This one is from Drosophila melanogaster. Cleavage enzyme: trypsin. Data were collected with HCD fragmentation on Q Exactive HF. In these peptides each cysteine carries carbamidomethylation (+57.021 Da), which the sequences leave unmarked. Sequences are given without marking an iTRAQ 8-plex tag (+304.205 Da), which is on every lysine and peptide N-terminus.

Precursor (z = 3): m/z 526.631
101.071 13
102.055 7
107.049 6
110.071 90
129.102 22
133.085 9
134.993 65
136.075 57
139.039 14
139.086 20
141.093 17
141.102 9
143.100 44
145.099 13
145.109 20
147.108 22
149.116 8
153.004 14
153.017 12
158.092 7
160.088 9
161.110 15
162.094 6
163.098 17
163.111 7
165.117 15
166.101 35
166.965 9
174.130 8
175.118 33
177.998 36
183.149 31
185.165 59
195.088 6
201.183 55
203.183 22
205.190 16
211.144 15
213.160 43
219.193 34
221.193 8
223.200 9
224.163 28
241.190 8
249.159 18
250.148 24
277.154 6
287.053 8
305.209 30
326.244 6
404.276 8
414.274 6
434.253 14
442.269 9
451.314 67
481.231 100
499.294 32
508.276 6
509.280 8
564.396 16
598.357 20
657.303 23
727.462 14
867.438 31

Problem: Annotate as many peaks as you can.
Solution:
y1 +R: 175.118
y5: 657.303
y7 +PL: 867.438
b1 +H: 442.269
b2 +G: 499.294
b2(2+): 250.148
b3 +V: 598.357
y1-NH3: 158.092
a1: 414.274
Imm-H: 110.071
Imm-Y: 136.075
whole tag: 305.209

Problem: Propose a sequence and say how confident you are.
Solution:
1) HGVIPLSTYMR | 98%

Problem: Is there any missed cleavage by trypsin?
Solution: No missed cleavages.

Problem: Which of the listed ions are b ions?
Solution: b1, b2 and b3.

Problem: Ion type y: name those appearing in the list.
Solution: y1, y5 and y7.